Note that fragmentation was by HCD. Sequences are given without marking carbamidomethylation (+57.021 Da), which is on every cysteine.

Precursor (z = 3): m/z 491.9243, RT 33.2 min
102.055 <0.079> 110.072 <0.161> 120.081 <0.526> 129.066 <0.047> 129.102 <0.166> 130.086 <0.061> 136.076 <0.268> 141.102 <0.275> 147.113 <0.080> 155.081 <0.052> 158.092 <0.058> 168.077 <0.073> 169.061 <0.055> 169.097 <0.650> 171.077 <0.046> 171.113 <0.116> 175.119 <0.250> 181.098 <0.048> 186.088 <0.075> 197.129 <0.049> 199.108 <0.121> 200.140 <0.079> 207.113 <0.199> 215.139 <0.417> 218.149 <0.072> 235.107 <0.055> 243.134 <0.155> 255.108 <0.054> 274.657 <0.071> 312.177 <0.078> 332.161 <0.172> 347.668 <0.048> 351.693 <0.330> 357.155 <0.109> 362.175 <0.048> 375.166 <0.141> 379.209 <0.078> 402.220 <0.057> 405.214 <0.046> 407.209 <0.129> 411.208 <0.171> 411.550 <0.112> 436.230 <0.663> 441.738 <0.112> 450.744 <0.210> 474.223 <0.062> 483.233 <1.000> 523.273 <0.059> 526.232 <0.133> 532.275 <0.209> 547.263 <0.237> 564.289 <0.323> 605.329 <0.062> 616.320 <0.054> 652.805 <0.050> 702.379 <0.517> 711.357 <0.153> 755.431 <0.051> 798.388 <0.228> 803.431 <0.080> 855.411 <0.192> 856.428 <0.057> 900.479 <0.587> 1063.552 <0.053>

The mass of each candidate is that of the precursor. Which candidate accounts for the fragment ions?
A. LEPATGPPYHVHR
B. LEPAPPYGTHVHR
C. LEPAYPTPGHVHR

C

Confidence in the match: firm
Peaks accounted for:
  175.12 y1
  312.18 y2
  274.66 y4++
  605.33 y5
  702.38 y6
  351.69 y6++
  803.43 y7
  402.22 y7++
  900.48 y8
  450.74 y8++
  1063.55 y9
  532.28 y9++
  616.32 y11++
  243.13 b2
  158.09 y1-NH3
  441.74 y8-H2O++
  523.27 y9-H2O++
  215.14 a2
  332.16 PAY internal
  102.06 imm(E)
  110.07 imm(H)
  136.08 imm(Y)